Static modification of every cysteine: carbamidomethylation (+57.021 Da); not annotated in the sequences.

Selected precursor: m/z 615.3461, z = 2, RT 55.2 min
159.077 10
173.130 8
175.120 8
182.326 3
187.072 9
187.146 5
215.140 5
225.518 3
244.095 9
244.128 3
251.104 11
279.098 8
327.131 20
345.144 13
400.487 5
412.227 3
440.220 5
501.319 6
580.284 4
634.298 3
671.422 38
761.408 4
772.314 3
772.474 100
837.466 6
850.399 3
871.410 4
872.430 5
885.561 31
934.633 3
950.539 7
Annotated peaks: 159.077: a2, 175.120: y1, 187.072: b2, 187.146: internal TI-CO, 215.140: internal TI, 244.095: b3, 327.131: b4-H2O, 345.144: b4, 440.220: b5-H2O, 501.319: y4, 671.422: y6, 772.474: y7, 885.561: y8
Proposed sequence: DAGTITGLNVLR, 99%
Modifications: none
Formula: C52H92N16O18
Mass error: +0.1 ppm
Taxon: Homo sapiens
Observed mass: 1228.678 Da

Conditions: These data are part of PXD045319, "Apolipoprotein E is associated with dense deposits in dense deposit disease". Sample organism: Homo sapiens. The study compares the glomerular proteome of two forms of C3 glomerulopathy, dense deposit disease and C3 glomerulonephritis, to explain why deposits appear dense only in dense deposit disease. Glomeruli were laser-microdissected from kidney biopsies of patient cases and controls and analysed by label-free LC-MS/MS. Experimental condition: material: laser-microdissected glomeruli (FFPE kidney biopsy); clinical group: C3 glomerulonephritis. The enzyme used for digestion was trypsin.